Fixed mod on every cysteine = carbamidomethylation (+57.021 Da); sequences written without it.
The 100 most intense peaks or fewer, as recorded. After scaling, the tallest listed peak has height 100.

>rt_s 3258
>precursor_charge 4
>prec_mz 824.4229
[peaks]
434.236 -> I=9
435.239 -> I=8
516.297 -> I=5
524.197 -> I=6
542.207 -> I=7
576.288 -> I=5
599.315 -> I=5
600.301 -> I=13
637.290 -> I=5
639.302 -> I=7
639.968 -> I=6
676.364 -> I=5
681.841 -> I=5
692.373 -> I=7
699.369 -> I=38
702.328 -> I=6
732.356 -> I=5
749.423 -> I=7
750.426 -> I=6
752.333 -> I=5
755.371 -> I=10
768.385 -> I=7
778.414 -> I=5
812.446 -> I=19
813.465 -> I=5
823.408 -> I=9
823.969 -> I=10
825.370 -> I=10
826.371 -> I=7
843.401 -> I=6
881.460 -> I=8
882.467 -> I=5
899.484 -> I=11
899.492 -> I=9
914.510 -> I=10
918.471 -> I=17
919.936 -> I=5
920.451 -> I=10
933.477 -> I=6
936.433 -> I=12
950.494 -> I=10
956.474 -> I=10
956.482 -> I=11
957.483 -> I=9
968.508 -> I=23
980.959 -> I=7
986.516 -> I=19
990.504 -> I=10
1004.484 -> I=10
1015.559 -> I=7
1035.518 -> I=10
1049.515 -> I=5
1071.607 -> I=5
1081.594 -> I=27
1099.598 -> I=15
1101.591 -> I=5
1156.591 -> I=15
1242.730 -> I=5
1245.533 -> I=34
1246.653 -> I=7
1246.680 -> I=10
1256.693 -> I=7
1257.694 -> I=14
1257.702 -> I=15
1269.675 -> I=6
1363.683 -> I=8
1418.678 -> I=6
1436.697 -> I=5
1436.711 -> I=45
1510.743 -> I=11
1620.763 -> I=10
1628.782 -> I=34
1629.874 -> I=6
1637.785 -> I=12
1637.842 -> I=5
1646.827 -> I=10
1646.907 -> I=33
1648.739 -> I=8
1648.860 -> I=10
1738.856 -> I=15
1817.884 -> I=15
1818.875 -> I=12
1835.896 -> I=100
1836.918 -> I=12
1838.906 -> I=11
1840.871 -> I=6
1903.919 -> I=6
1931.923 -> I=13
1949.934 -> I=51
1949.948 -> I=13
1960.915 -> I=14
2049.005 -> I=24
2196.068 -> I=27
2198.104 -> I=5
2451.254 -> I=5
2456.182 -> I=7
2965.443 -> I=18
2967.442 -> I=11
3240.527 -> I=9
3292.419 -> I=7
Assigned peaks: 692.373 -> y5 | 1035.518 -> y8 +DDL | 681.841 -> y11^2+ +NNV | 755.371 -> y12^2+ +F | 1637.785 -> y13 +Q | 1738.856 -> y14 +T | 1835.896 -> y15 +P | 1949.934 -> y16 +N | 2049.005 -> y17 +V | 2196.068 -> y18 +F | 600.301 -> b5 | 699.369 -> b6 +V | 812.446 -> b7 +I | 899.484 -> b8 +S | 986.516 -> b9 +S | 1099.598 -> b10 +I | 1246.680 -> b11 +F | 1620.763 -> y13-NH3 | 1817.884 -> y15-H2O | 1931.923 -> y16-H2O | 1510.743 -> y26-NH3^2+ | 881.460 -> b8-H2O | 968.508 -> b9-H2O | 1081.594 -> b10-H2O | 1071.607 -> a10 | 882.467 -> b8-H2O 13C | 1818.875 -> y15-H2O 13C
Call: KENDLVISSIFVNPTQFNNVDDLEKYPR, 99%
Calculated monoisotopic mass: 3293.6568 Da
Share of listed intensity explained: 42%
Cleavages seen: 15 of 27
Protein: Pantothenate synthetase (panC, A0A3M7TJQ2)
Precursor neutral mass: 3293.662 Da

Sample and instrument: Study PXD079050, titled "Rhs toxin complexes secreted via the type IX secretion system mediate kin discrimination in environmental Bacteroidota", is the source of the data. Material from Chryseobacterium nematophagum was analysed. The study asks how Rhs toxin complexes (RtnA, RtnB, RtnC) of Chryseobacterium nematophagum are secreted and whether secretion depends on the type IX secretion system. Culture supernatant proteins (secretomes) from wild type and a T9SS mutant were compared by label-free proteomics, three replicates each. Cleaved with trypsin. Run on timsTOF HT.